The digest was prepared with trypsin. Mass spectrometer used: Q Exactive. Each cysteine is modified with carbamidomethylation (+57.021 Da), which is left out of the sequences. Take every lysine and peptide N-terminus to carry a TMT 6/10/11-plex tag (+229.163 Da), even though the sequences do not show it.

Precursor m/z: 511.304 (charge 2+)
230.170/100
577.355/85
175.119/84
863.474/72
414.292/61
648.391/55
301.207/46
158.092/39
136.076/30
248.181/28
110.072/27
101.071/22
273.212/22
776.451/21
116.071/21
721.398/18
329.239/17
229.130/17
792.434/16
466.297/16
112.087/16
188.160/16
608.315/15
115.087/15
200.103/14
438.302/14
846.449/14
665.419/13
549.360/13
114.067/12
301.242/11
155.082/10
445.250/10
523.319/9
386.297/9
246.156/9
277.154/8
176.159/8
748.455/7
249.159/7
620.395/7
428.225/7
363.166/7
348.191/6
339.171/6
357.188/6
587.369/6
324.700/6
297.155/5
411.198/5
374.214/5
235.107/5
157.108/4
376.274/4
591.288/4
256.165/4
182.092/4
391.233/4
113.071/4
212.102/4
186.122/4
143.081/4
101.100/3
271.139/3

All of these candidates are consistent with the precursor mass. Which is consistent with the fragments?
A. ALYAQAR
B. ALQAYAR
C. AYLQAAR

Candidate A. Count of matched b and y ions: 11 for A, 7 for B and 7 for C.

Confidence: high
Marked peaks: immonium Q at 101.071, immonium R-NH3 at 112.087, immonium Y at 136.076, y1-H2O at 157.108, y1-NH3 at 158.092, y1 at 175.119, int AQ at 200.103, y2-NH3 at 229.130, tag ion at 230.170, int YA at 235.107, y2 at 246.156, int LY-CO at 249.159, int AQA at 271.139, a1 at 273.212, int LY at 277.154, b1 at 301.207, int LYA at 348.191, y3-NH3 at 357.188, int YAQ at 363.166, y3 at 374.214, a2 at 386.297, b2 at 414.292, y4-NH3 at 428.225, y4 at 445.250, a3 at 549.360, b3 at 577.355, y5-NH3 at 591.288, y5 at 608.315, a4 at 620.395, b4 at 648.391, y6 at 721.398, a5 at 748.455, b5 at 776.451